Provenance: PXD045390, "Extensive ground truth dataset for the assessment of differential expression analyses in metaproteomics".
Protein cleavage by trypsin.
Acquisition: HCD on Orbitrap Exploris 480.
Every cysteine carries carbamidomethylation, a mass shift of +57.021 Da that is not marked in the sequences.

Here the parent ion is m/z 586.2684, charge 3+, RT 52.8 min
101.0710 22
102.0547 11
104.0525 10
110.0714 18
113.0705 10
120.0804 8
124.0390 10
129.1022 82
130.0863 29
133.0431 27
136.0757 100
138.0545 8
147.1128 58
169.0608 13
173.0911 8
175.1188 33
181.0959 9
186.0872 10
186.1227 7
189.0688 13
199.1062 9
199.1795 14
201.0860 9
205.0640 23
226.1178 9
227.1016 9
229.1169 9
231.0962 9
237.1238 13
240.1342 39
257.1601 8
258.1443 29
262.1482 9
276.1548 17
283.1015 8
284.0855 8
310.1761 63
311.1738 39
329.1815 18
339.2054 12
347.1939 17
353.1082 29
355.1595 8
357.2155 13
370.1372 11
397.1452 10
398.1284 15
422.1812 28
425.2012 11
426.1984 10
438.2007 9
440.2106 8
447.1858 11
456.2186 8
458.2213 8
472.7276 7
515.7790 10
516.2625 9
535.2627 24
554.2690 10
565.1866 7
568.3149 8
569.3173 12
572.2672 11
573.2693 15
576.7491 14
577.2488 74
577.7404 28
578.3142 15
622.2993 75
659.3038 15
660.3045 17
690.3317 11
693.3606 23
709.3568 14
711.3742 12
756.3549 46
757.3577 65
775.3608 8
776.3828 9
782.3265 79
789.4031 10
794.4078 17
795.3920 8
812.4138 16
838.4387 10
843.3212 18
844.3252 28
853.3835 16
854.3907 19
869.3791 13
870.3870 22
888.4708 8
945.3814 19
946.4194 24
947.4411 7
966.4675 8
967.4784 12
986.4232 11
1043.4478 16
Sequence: EKVPEGATYCSLCSR - secure
Modified residues: only the fixed ones
Chemical formula: C72H117N21O26S2
Monoisotopic mass: 1755.7920 Da
Precursor mass error: -4.9 ppm
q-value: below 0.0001
Fragment annotation: 102.0547 -> a1 | 133.0431 -> C(cam) immonium | 136.0757 -> Y immonium | 175.1188 -> y1 | 240.1342 -> b2-H2O | 258.1443 -> b2 | 262.1482 -> y2 | 339.2054 -> b3-H2O | 355.1595 -> internal-PEGA | 357.2155 -> b3 | 422.1812 -> y3 | 535.2627 -> y4 | 622.2993 -> y5 | 659.3038 -> b12-H2O 2+ | 693.3606 -> b7-H2O | 711.3742 -> b7 | 782.3265 -> y6 | 794.4078 -> b8-H2O | 795.3920 -> b8-NH3 | 812.4138 -> b8 | 945.3814 -> y7